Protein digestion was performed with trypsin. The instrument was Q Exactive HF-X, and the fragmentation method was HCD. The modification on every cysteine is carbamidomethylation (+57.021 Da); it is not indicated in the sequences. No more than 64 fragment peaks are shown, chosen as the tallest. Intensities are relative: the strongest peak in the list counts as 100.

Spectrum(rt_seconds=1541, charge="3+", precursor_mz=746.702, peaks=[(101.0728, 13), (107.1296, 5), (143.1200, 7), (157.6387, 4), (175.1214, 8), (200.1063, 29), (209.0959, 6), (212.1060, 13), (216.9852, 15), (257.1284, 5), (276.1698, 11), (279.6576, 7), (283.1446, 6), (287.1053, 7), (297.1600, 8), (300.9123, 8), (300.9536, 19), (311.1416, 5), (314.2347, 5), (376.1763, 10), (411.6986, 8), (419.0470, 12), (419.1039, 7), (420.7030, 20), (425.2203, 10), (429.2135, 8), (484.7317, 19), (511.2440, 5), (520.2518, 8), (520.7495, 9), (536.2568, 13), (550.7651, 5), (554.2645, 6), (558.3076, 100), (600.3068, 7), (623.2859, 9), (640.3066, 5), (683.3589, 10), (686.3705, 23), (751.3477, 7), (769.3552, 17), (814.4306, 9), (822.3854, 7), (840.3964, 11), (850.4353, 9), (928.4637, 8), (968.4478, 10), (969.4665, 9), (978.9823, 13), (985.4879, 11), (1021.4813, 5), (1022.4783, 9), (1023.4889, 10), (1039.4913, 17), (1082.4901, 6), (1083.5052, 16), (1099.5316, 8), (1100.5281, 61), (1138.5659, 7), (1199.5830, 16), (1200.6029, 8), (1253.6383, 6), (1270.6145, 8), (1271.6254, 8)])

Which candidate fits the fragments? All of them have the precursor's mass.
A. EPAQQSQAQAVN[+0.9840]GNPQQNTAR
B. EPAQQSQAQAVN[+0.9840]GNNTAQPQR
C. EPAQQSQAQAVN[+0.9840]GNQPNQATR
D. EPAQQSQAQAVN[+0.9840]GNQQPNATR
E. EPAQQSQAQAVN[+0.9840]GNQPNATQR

Which one? D, EPAQQSQAQAVN[+0.9840]GNQQPNATR. How many b and y ions match? 14 for A, 14 for B, 16 for C, 18 for D and 15 for E.

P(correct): 0.98
Interpreted peaks:
* 175.1214 = y1
* 276.1698 = y2
* 558.3076 = y5
* 279.6576 = y5^2+
* 686.3705 = y6
* 814.4306 = y7
* 928.4637 = y8
* 985.4879 = y9
* 1100.5281 = y10
* 550.7651 = y10^2+
* 1199.5830 = y11
* 600.3068 = y11^2+
* 1270.6145 = y12
* 554.2645 = b5
* 769.3552 = b7
* 840.3964 = b8
* 968.4478 = b9
* 1039.4913 = b10
* 1138.5659 = b11
* 484.7317 = y9-NH3^2+
* 1082.4901 = y10-H2O
* 1083.5052 = y10-NH3
* 209.0959 = b2-H2O
* 536.2568 = b5-H2O
* 623.2859 = b6-H2O
* 751.3477 = b7-H2O
* 822.3854 = b8-H2O
* 1021.4813 = b10-H2O
* 1022.4783 = b10-NH3
* 200.1063 = internal-AQ
* 212.1060 = internal-PN
* 257.1284 = internal-QQ
* 283.1446 = internal-PNA
* 297.1600 = internal-PAQ
* 425.2203 = internal-PAQQ
* 101.0728 = imm. Q
* 1023.4889 = b10-NH3 isotope
* 1271.6254 = y12 isotope